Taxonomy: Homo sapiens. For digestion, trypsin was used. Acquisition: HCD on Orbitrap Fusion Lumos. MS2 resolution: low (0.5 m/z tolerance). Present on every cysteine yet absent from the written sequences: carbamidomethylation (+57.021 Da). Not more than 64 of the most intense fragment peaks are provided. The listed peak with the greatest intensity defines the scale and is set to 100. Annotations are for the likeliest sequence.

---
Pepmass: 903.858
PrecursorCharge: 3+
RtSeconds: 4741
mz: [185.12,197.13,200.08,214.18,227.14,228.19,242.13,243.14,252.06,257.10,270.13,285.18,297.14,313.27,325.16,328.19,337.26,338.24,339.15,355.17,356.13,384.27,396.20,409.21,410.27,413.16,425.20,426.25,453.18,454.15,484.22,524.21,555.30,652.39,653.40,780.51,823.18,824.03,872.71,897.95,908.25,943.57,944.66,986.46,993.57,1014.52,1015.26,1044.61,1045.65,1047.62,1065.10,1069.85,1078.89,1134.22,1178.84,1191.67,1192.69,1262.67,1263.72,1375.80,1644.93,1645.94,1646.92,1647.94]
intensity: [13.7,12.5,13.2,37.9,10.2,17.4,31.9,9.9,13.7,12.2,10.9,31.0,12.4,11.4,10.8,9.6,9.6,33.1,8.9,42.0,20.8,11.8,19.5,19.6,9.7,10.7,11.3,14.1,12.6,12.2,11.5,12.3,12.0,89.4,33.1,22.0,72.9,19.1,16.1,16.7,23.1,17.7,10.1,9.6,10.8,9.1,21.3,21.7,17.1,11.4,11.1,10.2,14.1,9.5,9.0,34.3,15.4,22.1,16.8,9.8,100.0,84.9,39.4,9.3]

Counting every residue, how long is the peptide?
26 residues long.

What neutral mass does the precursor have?
That works out to 2708.552 Da: (m/z − 1.00728) × 3.

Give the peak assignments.
y5 at 555.30 | y6 +P at 652.39 | y7 +K at 780.51 | y8 +Y at 943.57 | y9 +T at 1044.61 | y10 +F at 1191.67 | y11 +A at 1262.67 | y12 +L at 1375.80 | y15 +PAT at 1644.93 | y15++ at 823.18 | y16++ +V at 872.71 | y17++ +A at 908.25 | y19++ +GV at 986.46 | y20++ +G at 1014.52 | y21++ +Q at 1078.89 | b2 +QL at 242.13 | b3 +L at 355.17 | b4 +A at 426.25 | y2-H2O at 270.13 | y3-NH3 at 384.27 | b3-H2O at 337.26 | b3-NH3 at 338.24 | b4-NH3 at 409.21 | b11-H2O at 1047.62 | a2 at 214.18 | precursor-H2O+++ at 897.95 | y6 13C at 653.40 | y8 13C at 944.66 | y9 13C at 1045.65 | y10 13C at 1192.69 | y11 13C at 1263.72 | y15 13C at 1645.94

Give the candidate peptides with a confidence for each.
QLLAQQGGVAVPATLAFTYKPPGLLR
Probability correct: 99%

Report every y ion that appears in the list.
y5, y6, y7, y8, y9, y10, y11, y12, y15, y16, y17, y19, y20 and y21.

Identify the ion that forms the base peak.
m/z 1644.93 = y15; the last 15 residues (PATLAFTYKPPGLLR), charge 1+.

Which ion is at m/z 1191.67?
The identity of the m/z 1191.67 peak is y10: the last 10 residues (FTYKPPGLLR), charge 1+.

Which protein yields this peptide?
Carnosine synthase 1 (CARNS1, A5YM72), residues 95 to 120.